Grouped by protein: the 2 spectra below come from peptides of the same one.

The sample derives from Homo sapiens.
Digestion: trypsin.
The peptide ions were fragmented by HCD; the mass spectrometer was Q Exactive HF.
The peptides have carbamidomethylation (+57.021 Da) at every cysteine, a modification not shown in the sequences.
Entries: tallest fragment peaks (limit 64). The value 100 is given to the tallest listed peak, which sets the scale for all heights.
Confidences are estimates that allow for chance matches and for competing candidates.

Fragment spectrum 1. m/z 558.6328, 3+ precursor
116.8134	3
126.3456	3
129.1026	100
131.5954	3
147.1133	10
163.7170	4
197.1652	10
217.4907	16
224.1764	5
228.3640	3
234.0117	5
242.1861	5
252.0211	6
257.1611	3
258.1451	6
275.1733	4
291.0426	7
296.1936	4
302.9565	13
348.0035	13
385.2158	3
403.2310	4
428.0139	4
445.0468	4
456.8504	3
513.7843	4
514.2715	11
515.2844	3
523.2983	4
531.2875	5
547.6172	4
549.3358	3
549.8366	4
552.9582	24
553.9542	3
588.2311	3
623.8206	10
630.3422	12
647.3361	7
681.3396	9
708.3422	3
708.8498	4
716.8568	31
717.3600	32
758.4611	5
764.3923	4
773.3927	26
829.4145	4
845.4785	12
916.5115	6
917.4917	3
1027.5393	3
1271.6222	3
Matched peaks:
y1: 147.1133
y2: 275.1733
y3: 403.2310
y4: 531.2875
y6: 758.4611
y7: 845.4785
y8: 916.5115
y11++: 623.8206
y12++: 681.3396
y13++: 716.8568
y14++: 773.3927
b2: 242.1861
b5: 515.2844
b5++: 258.1451
b8: 829.4145
b14++: 764.3923
y1-H2O: 129.1026
y2-H2O: 257.1611
y4-NH3: 514.2715
y9-NH3: 1027.5393
y9-H2O++: 513.7843
y13-NH3++: 708.3422
b2-H2O: 224.1764
b3-NH3: 296.1936
precursor-NH3+++: 552.9582
y13-NH3++ M+1: 708.8498
y13++ M+1: 717.3600
Peptide: KLADSDQASKVQQQK
Estimated confidence: very high, 99%

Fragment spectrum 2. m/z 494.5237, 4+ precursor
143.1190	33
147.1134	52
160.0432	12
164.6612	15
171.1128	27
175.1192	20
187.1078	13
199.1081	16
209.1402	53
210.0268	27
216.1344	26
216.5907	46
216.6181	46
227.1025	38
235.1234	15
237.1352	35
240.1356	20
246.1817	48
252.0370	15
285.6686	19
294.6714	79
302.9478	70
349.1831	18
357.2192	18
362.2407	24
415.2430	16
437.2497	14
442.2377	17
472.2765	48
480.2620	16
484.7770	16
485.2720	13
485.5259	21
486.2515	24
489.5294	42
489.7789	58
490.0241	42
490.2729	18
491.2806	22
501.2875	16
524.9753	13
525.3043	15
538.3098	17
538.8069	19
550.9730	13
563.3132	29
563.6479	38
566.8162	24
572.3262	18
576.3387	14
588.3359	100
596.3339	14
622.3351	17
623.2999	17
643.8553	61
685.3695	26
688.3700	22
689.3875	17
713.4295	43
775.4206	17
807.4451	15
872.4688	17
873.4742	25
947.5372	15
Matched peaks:
y1: 147.1134
y3: 362.2407
y4: 491.2806
y5: 588.3359
y5++: 294.6714
y6: 689.3875
b6: 713.4295
b6++: 357.2192
b8: 947.5372
b9++: 538.3098
b10++: 566.8162
b12++: 643.8553
y4-H2O++: 237.1352
y5-H2O++: 285.6686
y9-NH3++: 442.2377
b13-H2O++: 685.3695
precursor-H2O++++: 490.0241
precursor-NH3++++: 490.2729
b9++ M+1: 538.8069
Peptide: KRVSLEPHQGPGTPESKK
Estimated confidence: very high, 99%

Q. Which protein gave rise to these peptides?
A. Nuclear mitotic apparatus protein 1 (NUMA1, Q14980).